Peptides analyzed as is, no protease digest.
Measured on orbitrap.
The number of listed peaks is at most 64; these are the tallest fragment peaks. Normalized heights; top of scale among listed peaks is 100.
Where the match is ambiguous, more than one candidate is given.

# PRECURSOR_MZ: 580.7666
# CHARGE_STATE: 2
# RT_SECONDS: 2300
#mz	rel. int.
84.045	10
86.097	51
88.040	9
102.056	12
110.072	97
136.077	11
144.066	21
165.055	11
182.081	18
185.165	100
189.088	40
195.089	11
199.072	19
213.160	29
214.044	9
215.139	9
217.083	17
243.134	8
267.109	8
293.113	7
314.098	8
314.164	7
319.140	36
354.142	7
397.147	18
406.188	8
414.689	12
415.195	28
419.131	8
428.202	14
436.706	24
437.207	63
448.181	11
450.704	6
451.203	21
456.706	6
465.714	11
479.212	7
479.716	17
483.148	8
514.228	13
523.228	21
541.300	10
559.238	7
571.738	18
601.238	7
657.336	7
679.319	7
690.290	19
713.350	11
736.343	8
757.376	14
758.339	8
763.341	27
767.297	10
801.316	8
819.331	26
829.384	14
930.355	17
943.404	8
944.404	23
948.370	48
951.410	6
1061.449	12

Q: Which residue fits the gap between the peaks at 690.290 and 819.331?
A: Observed 129.041, residue mass 129.043, matched to glutamate (E).

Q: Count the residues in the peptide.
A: 9 residues in total.

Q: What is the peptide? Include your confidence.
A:
* VLEENQEHY - 0.99

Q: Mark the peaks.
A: 185.165 a2 | 110.072 immonium H | 86.097 immonium L/I | 948.370 y7 | 319.140 y2 | 213.160 b2 | 819.331 y6 | 690.290 y5 | 182.081 y1 | 930.355 y7-H2O | 102.056 immonium E | 1061.449 y8 | 136.077 immonium Y | 713.350 b6 | 448.181 y3 | 84.045 immonium E-H2O | 215.139 LE-CO internal | 801.316 y6-H2O | 243.134 LE internal | 267.109 EH internal

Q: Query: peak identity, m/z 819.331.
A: Ion y6 is the peak at m/z 819.331: the last 6 residues (ENQEHY), charge 1+.

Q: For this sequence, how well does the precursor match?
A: +3.5 ppm, based on a calculated m/z of 580.7646.